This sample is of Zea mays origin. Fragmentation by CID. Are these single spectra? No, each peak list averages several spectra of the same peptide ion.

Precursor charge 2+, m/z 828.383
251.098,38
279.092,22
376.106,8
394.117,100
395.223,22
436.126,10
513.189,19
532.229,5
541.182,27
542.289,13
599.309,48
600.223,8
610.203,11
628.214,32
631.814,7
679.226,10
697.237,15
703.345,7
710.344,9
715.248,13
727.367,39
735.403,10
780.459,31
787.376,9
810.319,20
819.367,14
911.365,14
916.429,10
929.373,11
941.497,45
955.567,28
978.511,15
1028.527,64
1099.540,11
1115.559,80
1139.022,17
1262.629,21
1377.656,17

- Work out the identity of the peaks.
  {"a(2)": 251.098, "b(2)": 279.092, "b(3)-H2O": 376.106, "b(3)": 394.117, "y(3)": 395.223, "a(4)": 513.189, "b(4)": 541.182, "y(4)": 542.289, "y(5)": 599.309, "a(5)": 600.223, "b(5)-H2O": 610.203, "b(5)": 628.214, "y(11)++": 631.814, "b(6)-H2O": 697.237, "y(6)-NH3": 710.344, "b(6)": 715.248, "y(6)": 727.367, "b(7)-H2O": 810.319, "p-H2O++": 819.367, "b(8)-H2O": 911.365, "b(8)": 929.373, "y(8)": 941.497, "y(9)": 1028.527, "y(10)": 1115.559, "y(11)": 1262.629, "y(12)": 1377.656}

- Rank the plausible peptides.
  #1 DYDFSSLTQGFFTK | 99%